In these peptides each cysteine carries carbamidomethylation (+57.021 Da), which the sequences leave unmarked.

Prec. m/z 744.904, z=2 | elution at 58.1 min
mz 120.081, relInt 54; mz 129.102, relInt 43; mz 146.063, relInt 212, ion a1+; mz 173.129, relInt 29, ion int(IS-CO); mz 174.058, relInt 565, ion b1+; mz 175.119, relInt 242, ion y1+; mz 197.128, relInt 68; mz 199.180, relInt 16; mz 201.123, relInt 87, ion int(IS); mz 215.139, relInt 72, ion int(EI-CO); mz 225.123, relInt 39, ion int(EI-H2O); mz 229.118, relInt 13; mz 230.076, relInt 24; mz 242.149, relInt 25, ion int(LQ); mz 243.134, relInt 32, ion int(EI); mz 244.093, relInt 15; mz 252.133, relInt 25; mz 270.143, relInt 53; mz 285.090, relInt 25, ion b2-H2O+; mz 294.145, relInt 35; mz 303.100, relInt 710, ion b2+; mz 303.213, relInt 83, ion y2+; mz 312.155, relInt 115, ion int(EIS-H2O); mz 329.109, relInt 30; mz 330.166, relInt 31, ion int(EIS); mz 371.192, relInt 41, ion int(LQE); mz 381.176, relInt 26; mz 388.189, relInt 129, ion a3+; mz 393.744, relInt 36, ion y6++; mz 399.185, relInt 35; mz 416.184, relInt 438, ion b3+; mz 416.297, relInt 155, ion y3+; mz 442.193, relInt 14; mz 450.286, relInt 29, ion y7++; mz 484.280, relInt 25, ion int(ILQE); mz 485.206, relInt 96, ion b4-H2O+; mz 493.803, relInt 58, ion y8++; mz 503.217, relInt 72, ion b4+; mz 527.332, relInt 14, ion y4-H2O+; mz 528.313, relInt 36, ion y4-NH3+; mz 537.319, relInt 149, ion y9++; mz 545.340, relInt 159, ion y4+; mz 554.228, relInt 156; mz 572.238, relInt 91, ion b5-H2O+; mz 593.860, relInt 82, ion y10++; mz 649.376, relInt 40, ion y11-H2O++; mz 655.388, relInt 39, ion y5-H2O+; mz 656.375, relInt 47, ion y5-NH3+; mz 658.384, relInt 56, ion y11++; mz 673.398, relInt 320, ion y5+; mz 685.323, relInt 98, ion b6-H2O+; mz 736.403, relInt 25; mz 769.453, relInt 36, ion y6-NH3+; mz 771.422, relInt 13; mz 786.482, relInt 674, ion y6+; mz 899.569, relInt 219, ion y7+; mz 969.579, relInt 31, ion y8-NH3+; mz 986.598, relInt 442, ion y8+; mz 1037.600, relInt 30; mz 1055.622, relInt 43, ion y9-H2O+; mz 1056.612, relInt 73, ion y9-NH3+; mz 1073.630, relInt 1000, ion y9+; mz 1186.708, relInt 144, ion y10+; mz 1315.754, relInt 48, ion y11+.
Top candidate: [+42.0106]-MEISSILQELKR
Est. probability: 99%
Chemical formula: C64H113N17O21S
Matched intensity: 91%
Stretches of unproven order: none

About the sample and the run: The material is from Homo sapiens. The peptide ions were fragmented by HCD.